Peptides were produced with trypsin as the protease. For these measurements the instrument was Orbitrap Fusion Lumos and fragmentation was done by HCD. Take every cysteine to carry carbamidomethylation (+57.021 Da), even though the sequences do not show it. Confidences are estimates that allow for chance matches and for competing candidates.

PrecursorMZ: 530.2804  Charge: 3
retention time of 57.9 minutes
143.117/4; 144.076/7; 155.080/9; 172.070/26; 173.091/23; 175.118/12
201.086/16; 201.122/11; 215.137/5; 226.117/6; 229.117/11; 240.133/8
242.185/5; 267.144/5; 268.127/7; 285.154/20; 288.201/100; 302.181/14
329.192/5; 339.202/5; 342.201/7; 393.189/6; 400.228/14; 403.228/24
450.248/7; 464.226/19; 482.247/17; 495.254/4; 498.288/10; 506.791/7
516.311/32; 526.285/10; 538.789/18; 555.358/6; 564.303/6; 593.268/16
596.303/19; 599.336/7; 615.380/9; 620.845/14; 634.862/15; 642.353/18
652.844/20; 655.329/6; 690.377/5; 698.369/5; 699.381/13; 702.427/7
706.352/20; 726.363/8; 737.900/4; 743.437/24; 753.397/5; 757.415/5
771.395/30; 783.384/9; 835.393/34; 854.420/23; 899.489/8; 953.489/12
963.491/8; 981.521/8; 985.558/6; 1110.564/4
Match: NGIIDLKELEAAM(+15.99)R - near certain, 99%
Mods: oxidation on M13
Elemental formula: C67H117N19O23S
Theoretical neutral mass: 1587.8290 Da
Share of listed intensity explained: 45%
Observed mass: 1587.819 Da
Labelled peaks: y1 = 175.118, y3 = 393.189, y4 = 464.226, y5 = 593.268, y6 = 706.352, y7 = 835.393, y8 = 963.491, y8^2+ = 482.247, y9^2+ = 538.789, y10^2+ = 596.303, y11^2+ = 652.844, y13^2+ = 737.900, b2 = 172.070, b3 = 285.154, y3-64 = 329.192, y4-64 = 400.228, y6-64 = 642.353, y7-64 = 771.395, y8-64 = 899.489, y8-64^2+ = 450.248, y9-64^2+ = 506.791, y10-64^2+ = 564.303, y11-64^2+ = 620.845, b3-18 = 267.144, b3-17 = 268.127, b5-18 = 495.254, a2 = 144.076, IID internal = 342.201